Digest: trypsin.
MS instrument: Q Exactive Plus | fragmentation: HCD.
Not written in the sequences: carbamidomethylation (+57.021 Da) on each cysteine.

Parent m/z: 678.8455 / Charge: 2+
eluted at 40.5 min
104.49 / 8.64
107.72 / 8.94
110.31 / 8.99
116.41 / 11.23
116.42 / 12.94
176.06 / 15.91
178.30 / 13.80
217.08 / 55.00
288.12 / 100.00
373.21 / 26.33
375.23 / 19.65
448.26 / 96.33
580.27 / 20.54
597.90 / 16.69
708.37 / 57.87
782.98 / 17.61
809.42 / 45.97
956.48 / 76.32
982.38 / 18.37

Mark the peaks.
448.26 = y4; 708.37 = y6 +PY; 809.42 = y7 +T; 956.48 = y8 +F; 217.08 = b2 +TD; 288.12 = b3 +A

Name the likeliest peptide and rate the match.
TDAIFTPYPGFK - 99%